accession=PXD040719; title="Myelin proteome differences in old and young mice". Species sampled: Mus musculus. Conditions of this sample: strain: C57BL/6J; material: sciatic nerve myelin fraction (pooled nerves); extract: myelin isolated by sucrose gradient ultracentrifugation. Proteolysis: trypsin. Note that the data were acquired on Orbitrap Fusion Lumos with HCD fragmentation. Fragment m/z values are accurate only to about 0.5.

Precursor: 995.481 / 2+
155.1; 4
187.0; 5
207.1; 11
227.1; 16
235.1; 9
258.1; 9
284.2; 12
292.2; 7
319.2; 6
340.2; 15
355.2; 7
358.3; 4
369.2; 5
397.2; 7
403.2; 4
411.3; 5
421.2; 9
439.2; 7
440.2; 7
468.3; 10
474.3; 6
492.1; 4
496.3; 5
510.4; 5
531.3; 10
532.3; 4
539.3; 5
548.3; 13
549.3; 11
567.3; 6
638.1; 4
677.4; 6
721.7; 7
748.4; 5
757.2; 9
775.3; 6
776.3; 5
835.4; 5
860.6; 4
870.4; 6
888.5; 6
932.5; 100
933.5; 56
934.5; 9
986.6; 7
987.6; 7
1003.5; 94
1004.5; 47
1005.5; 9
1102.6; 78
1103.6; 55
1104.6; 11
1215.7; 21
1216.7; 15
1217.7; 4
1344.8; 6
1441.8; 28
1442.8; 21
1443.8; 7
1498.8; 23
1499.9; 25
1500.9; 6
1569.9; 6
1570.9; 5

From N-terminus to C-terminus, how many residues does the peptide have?
A total of 21 residues.

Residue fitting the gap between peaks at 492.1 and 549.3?
The peaks are 57.2 apart, matching glycine (G) with residue mass 57.0.

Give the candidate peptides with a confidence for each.
SFGEAGPEIVAPSAEGTAGSR (99%)

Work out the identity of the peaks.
{"207.1": "a2", "235.1": "b2", "292.2": "b3", "319.2": "y3", "403.2": "b4-H2O", "421.2": "b4", "492.1": "b5", "531.3": "b6-H2O", "548.3": "y6", "549.3": "b6", "677.4": "y7", "748.4": "y8", "775.3": "b8", "835.4": "y9", "860.6": "a9", "870.4": "b9-H2O", "888.5": "b9", "932.5": "y10", "933.5": "y10 13C", "987.6": "b10", "1003.5": "y11", "1004.5": "y11 13C", "1102.6": "y12", "1103.6": "y12 13C", "1215.7": "y13", "1216.7": "y13 13C", "1344.8": "y14", "1441.8": "y15", "1498.8": "y16", "1499.9": "b16", "1500.9": "b16 13C", "1569.9": "y17", "1570.9": "y17 13C"}

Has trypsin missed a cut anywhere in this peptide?
Zero.

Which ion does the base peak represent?
At m/z 932.5 the ion is y10, which denotes the last 10 residues (PSAEGTAGSR), charge 1+.

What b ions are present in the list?
b2, b3, b4, b5, b6, b8, b9, b10 and b16.

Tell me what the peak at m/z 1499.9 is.
Ion b16 is the peak at m/z 1499.9: the first 16 residues (SFGEAGPEIVAPSAEG), charge 1+.